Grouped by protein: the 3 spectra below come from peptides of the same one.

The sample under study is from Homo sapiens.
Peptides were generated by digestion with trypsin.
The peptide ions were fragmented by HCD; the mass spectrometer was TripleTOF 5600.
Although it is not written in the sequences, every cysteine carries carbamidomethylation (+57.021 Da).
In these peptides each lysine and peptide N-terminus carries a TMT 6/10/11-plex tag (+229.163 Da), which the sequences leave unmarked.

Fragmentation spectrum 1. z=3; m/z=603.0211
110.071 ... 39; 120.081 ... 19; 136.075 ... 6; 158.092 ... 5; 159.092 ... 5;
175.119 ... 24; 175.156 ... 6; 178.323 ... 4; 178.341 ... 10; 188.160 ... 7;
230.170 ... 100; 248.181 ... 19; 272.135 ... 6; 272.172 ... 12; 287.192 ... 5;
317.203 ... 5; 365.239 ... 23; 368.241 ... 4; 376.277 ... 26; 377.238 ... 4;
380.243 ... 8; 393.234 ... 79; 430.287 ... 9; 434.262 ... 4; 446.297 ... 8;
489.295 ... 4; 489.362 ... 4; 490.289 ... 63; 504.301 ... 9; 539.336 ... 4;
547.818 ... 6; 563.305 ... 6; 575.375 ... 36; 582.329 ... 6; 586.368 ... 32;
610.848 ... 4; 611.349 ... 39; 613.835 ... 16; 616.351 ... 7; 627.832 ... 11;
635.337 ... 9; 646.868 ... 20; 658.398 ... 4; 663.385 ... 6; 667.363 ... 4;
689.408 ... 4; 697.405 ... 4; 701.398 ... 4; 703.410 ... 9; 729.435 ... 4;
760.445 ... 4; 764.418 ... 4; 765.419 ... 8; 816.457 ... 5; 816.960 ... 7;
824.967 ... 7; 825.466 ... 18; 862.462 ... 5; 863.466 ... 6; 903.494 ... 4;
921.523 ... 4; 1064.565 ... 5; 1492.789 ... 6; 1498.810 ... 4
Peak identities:
175.12,y(1) +R
586.37,y(5)
701.40,y(6) +D
287.19,b(1) +G
434.26,b(2) +F
563.31,b(3) +E
504.30,b(5) 2+ +SK
611.35,b(7) 2+ +VD
646.87,b(8) 2+ +A
703.41,b(9) 2+ +I
158.09,y(1)-NH3
272.14,y(2)-NH3
120.08,immonium F
230.17,whole tag
Interpretation: GFESKVDAILNR, 99%

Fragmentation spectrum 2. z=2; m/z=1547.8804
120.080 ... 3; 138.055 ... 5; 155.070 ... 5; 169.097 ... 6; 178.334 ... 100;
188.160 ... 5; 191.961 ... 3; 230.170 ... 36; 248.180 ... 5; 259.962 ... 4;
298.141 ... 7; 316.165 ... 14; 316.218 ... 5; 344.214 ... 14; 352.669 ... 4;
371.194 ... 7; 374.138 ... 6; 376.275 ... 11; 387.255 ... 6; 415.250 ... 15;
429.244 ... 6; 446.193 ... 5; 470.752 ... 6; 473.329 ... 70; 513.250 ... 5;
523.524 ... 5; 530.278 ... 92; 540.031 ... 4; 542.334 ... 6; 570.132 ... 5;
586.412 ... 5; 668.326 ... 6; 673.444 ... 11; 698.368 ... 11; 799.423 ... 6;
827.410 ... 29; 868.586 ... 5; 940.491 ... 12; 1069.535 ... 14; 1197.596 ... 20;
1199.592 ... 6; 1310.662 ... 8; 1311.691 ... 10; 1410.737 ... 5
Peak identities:
376.28,y(1) +K
473.33,y(2) +P
586.41,y(3) +L
673.44,y(4) +S
344.21,b(1) +N
415.25,b(2) +A
530.28,b(3) +D
698.37,b(5) +PA
827.41,b(6) +E
940.49,b(7) +L
1069.54,b(8) +E
1197.60,b(9) +Q
513.25,b(3)-NH3
316.22,a(1)
387.26,a(2)
169.10,internal PA
298.14,internal PAE
316.17,internal PAF
371.19,internal LEQ
542.33,internal PAFIL
668.33,internal PAELEQ
120.08,immonium F
230.17,whole tag
Interpretation: NADPAELEQIVLSPAFILAAESLPK, 99%

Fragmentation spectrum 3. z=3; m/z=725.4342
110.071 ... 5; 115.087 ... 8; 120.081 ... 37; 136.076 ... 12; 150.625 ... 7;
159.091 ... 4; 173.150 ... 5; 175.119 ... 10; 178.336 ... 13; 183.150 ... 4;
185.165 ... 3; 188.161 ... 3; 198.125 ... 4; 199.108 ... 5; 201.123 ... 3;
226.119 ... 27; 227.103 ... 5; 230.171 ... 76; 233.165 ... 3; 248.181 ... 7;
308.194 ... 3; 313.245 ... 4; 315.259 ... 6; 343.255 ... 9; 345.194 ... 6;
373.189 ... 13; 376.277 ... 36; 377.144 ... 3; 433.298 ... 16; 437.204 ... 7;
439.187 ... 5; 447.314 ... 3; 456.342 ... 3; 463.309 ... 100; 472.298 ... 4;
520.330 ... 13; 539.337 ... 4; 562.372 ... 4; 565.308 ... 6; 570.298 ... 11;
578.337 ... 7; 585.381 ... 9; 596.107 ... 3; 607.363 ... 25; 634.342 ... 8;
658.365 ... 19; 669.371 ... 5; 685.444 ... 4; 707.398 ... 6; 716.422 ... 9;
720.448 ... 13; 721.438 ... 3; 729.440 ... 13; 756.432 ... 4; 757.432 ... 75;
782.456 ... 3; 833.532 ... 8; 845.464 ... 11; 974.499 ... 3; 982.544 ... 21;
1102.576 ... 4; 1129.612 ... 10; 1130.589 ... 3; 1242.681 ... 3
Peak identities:
376.28,y(1) +K
433.30,y(2) +G
520.33,y(3) +S
607.36,y(4) +S
720.45,y(5) +I
833.53,y(6) +L
343.26,b(1) +I
472.30,b(2) +E
658.37,b(4) +EG
757.43,b(5) +V
982.54,b(7) +PQ
1129.61,b(8) +F
315.26,a(1)
729.44,a(5)
373.19,internal PQF
120.08,immonium F
230.17,whole tag
Interpretation: IEEGVPQFLVLISSGK, 99%

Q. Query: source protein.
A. Collagen alpha-3(VI) chain (COL6A3, P12111).